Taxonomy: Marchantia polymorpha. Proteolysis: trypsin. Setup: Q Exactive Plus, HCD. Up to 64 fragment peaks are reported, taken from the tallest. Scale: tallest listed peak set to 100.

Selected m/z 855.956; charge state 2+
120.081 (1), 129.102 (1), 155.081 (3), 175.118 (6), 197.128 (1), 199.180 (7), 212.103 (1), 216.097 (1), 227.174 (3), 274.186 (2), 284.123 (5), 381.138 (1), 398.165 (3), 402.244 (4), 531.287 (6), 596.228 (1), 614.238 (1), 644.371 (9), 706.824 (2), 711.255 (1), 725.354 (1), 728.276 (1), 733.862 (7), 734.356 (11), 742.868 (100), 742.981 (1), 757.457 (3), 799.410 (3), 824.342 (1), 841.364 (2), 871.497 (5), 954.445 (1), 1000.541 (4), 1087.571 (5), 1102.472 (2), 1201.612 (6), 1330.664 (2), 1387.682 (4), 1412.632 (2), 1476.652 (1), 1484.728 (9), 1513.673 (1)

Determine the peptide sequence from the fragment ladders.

Neutral mass 1709.897 Da (precursor m/z 855.956, 2+).

Starting from water plus a proton (19.018), the y series reads from the C-terminus:
y1 175.118: +156.100 = R
y2 274.186: +99.068 = V
y3 402.244: +128.058 = Q
y4 531.287: +129.043 = E
y5 644.371: +113.084 = L/I
y6 757.457: +113.086 = L/I
y7 871.497: +114.040 = N
y8 1000.541: +129.044 = E
y9 1087.571: +87.030 = S
y10 1201.612: +114.041 = N
y11 1330.664: +129.052 = E
y12 1387.682: +57.018 = G
y13 1484.728: +97.046 = P
Going from the last y ion to the whole peptide (MH+): 226.18 = possibly L/I + L/I

b ions read from the N-terminal end; the starting point is a proton (1.007):
b2 227.174: +226.167 = possibly L/I + L/I
b? 954.445: +727.271 = an unresolved gap

Putting the steps together: [226.167]PGENSENLLEQVR. This is not a full sequence. Read L as L or I.

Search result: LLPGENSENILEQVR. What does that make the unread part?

LL accounts for the 226.167 gap (calc. 226.168).
Its calculated mass is 1709.895 Da, and the precursor gives 1709.897.

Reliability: confident, 99%
Annotated peaks:
175.118 → y1
274.186 → y2
402.244 → y3
531.287 → y4
644.371 → y5
757.457 → y6
871.497 → y7
1000.541 → y8
1087.571 → y9
1201.612 → y10
1330.664 → y11
1387.682 → y12
1484.728 → y13
742.868 → y13++
799.410 → y14++
227.174 → b2
954.445 → b9
733.862 → y13-H2O++
734.356 → y13-NH3++
199.180 → a2
155.081 → internal PG
284.123 → internal PGE
398.165 → internal PGEN
614.238 → internal PGENSE